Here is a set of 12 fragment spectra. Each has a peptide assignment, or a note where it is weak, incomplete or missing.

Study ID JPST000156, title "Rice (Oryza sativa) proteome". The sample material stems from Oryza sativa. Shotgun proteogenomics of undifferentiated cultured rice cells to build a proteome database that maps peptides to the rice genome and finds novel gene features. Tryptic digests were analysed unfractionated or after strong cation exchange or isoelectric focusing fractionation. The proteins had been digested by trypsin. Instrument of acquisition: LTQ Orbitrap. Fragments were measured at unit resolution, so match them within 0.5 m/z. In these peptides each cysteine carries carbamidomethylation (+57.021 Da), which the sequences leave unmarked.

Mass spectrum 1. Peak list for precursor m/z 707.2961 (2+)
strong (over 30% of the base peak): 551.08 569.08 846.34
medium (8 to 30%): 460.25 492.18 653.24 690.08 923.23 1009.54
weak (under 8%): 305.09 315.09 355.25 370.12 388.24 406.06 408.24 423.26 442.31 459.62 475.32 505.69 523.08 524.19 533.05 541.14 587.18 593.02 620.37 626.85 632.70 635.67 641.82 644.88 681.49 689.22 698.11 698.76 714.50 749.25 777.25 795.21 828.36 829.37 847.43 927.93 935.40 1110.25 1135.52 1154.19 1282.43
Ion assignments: no ion series assigned
Candidate peptides: unassigned

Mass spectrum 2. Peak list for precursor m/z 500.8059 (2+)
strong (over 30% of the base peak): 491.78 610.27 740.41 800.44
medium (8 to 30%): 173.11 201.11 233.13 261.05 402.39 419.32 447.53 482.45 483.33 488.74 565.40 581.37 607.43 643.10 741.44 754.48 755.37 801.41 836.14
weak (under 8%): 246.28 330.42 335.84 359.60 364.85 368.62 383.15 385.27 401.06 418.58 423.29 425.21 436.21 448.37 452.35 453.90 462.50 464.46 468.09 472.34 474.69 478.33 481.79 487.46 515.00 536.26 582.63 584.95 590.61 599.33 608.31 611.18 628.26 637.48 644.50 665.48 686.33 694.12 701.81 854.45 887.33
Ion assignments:
800.44 y8
491.78 parent-H2O^2
173.11 a2
201.11 b2
581.37 b6-H2O
402.39 y4
801.41 y8+i
599.33 b6
385.27 y4-NH3
246.28 y2
854.45 b9
Candidate peptides:
- SIGDLIGVVK [80%]

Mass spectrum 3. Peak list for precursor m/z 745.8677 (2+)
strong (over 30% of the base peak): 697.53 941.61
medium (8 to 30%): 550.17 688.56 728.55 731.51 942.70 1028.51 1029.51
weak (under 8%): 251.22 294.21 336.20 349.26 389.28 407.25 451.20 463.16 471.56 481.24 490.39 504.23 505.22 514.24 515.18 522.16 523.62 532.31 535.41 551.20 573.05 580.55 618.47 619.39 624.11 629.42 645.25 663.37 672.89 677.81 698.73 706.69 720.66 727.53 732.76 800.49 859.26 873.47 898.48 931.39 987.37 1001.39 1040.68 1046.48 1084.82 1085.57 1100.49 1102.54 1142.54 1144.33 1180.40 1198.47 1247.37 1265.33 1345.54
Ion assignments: no ion series assigned
Candidate peptides: no confident match

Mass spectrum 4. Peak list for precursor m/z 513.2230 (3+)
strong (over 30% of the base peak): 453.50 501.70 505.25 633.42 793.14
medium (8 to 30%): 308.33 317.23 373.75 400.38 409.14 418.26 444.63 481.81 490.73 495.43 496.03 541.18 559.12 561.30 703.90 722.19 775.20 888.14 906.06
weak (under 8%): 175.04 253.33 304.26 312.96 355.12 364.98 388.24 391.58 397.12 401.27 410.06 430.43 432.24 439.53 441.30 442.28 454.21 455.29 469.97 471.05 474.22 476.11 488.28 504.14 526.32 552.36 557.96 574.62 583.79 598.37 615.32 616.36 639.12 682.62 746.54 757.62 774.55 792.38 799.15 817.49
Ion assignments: no ion series assigned
Candidate peptides: unknown

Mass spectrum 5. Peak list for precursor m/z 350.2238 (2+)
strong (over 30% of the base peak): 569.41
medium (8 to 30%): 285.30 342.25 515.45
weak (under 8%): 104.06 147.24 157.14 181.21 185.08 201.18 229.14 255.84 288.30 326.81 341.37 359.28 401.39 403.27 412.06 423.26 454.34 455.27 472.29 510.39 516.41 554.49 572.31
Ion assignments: no ion series assigned
Candidate peptides: not identified

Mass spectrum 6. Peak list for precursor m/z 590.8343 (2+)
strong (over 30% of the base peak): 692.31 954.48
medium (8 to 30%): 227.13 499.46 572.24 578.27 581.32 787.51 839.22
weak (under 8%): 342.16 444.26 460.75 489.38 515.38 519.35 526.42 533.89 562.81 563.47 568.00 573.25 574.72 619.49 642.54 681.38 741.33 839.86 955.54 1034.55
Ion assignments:
954.48 y8
692.31 y6
578.27 y5-NH3
227.13 b2
342.16 b3
955.54 y8+i
1034.55 b9
489.38 b4
Candidate peptides:
- LIDFPTTFVK [95%]
Cleavages seen: 4 of 9

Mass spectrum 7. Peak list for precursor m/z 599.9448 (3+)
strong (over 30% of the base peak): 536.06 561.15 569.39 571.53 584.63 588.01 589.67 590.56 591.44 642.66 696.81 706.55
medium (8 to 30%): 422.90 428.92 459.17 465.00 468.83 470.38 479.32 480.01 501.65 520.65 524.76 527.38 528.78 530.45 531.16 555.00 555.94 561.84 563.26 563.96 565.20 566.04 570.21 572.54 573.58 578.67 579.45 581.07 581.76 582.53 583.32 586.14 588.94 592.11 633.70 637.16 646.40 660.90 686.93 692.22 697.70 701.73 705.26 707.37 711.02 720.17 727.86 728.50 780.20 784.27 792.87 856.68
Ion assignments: no ion series assigned
Candidate peptides: none found

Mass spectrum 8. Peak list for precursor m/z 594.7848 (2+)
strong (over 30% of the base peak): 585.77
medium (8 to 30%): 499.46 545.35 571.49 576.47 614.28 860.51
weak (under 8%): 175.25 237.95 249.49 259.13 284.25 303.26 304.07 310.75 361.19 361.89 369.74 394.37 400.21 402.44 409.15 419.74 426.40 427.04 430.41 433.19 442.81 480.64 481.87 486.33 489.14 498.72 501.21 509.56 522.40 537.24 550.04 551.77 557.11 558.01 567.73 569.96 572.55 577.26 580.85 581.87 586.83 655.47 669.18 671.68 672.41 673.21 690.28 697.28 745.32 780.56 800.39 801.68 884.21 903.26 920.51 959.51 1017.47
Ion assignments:
585.77 parent-H2O^2
499.46 y4
614.28 y5
860.51 y7
745.32 y6
673.21 b6-NH3
959.51 y8
672.41 b6-H2O
402.44 y3
690.28 b6
303.26 y2
Candidate peptides:
- QTVDMDPVQR [99%]
Cleavages seen: 7 of 9

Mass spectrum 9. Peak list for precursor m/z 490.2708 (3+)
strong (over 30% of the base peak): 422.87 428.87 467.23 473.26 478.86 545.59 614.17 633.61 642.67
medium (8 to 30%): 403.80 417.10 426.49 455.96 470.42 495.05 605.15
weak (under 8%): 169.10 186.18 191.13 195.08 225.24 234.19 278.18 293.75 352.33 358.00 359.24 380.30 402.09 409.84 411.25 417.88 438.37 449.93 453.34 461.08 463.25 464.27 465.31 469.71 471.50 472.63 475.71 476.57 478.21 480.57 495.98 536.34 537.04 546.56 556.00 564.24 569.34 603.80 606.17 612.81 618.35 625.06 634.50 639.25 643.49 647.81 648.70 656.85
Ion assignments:
642.67 y11^2
428.87 y11^3
545.59 y9^2
614.17 y10^2
426.49 y7^2
605.15 y10-H2O^2 or y10-NH3^2
495.05 y8^2
186.18 b2
463.25 b5-H2O
380.30 b4
618.35 b6
Candidate peptides:
- GKGHTHHKARPSR [99%]
Cleavages seen: 5 of 12

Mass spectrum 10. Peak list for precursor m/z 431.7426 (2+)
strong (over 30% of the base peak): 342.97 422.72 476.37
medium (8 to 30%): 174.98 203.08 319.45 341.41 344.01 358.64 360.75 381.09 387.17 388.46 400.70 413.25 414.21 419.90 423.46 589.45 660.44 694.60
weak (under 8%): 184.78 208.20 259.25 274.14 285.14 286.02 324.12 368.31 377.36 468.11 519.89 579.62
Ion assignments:
422.72 parent-H2O^2
476.37 y4
660.44 y6
387.17 b4
203.08 b2
589.45 y5
174.98 y1 or a2
274.14 b3
Candidate peptides:
- TTALPFGR [85%]
Cleavages seen: 3 of 7

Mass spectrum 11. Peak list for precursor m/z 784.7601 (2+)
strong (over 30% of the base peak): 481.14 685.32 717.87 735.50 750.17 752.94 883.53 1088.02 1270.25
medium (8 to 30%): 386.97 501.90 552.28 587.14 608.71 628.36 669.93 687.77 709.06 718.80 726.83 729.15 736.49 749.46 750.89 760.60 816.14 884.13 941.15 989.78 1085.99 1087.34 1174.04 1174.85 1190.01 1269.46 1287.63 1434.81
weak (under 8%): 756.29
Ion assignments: no ion series assigned
Candidate peptides: unassigned

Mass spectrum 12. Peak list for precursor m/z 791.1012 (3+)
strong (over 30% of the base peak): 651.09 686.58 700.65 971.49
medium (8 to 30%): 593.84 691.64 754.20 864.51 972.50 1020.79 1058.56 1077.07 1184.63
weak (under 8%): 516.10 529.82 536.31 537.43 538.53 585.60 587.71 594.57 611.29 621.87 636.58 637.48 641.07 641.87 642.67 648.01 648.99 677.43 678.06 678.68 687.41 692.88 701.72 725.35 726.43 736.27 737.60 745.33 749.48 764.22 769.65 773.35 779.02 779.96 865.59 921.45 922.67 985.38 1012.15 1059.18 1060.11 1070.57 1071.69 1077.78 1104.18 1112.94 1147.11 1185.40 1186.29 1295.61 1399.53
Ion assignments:
700.65 b13^2
971.49 y10
651.09 b12^2
864.51 b8
972.50 y10+i
1020.79 b20^2
593.84 b11^2
691.64 b13-H2O^2
754.20 y15^2
1184.63 y12
1077.07 b21^2
1058.56 b10
865.59 b8+i
1070.57 y11
749.48 b7
921.45 b9
529.82 b10^2
725.35 y14^2
1071.69 y11+i
Candidate peptides:
- RAPLVVIDGHQNVPANSEAALAK isolated at M+1 [90%]
Cleavages seen: 9 of 22